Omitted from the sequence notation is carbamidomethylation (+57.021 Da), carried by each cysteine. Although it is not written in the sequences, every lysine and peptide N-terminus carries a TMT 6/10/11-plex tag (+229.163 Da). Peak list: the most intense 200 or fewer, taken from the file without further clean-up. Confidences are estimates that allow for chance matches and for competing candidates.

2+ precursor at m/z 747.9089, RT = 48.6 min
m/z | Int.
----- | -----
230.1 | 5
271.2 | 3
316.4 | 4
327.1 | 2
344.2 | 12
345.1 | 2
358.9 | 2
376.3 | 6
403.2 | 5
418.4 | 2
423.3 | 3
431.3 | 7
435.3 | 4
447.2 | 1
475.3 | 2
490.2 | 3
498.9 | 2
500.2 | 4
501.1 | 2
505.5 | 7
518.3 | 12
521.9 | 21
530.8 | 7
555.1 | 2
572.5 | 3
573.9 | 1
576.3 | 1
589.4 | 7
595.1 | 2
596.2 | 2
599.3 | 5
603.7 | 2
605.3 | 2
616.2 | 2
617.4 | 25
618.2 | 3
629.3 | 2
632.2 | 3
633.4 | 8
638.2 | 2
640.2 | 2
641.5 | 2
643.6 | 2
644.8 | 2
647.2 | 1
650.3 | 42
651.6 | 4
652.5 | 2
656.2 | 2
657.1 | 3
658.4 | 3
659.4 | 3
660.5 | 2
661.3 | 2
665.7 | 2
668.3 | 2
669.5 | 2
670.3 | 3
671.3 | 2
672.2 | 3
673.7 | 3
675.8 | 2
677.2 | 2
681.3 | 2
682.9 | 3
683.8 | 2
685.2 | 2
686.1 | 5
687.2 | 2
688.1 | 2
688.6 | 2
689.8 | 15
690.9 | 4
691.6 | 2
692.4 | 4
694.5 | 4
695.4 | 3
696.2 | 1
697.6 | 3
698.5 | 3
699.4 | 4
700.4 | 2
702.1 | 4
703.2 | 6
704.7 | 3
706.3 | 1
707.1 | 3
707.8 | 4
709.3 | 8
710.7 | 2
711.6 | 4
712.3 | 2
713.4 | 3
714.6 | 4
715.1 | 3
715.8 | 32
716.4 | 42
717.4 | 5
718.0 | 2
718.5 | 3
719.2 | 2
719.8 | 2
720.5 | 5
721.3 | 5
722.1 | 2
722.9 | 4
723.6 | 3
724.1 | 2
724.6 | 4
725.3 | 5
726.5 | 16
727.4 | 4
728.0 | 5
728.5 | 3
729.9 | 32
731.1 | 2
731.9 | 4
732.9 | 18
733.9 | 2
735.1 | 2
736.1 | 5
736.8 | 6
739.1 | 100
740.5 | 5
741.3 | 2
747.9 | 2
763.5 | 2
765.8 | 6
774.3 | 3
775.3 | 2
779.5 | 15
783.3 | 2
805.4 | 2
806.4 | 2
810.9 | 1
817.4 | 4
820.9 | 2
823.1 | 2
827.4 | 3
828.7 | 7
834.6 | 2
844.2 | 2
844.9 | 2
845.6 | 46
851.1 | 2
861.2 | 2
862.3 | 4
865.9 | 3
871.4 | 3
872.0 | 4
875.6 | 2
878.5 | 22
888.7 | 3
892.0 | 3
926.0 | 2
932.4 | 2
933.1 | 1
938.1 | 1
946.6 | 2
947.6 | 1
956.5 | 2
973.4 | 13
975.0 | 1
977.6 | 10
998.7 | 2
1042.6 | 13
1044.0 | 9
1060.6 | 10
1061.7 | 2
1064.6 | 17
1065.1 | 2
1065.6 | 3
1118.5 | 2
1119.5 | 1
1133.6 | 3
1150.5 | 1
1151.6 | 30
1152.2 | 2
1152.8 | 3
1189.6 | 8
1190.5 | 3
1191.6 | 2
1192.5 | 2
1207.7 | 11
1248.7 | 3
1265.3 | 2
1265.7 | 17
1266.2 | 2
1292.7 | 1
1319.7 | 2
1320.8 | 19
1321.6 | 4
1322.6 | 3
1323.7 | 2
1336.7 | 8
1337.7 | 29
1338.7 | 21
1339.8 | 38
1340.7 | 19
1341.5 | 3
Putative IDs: {"NSSVVEQSFLR": "very high"}
Formula: C62[13C]4H108N17[15N]O21
Mass error: -0.6 ppm
Explained intensity: 43%
Bonds covered: 10 of 10
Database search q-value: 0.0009
Protein match: Origin recognition complex subunit 1 (Orc1, Q9Z1N2)
Observed mass: 1493.803 Da
Peak labels: y2-NH3 at 271.2 | b1 at 344.2 | a2 at 403.2 | b2 at 431.3 | y3 at 435.3 | b3-H2O at 500.2 | b3-H2O M+1 at 501.1 | b3 at 518.3 | a4 at 589.4 | b4-H2O at 599.3 | b4 at 617.4 | b4 M+1 at 618.2 | y5-NH3 at 633.4 | y5 at 650.3 | b5-H2O at 698.5 | b5-NH3 at 699.4 | b5 at 716.4 | b5 M+1 at 717.4 | precursor-H2O^2 at 739.1 | y6 at 779.5 | b6-H2O at 827.4 | b6 at 845.6 | y7 at 878.5 | b7 at 973.4 | y8 at 977.6 | b8-H2O at 1042.6 | b8 at 1060.6 | b8 M+1 at 1061.7 | y9 at 1064.6 | y10-H2O at 1133.6 | y10 at 1151.6 | b9-H2O at 1189.6 | b9-H2O M+1 at 1190.5 | b9 at 1207.7 | b10 at 1320.8 | b10 M+1 at 1321.6

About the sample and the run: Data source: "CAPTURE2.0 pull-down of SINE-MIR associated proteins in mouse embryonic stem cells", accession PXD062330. Organism(s): Mus musculus. The sample: strain: embryonic stem cells; material: cells; extract: CAPTURE2.0 biotin pull-down (biotinylated dCas9 with MIR-targeting sgRNAs). Protease used: trypsin. Measured on Orbitrap Eclipse (CID). Fragment m/z values are accurate only to about 0.5.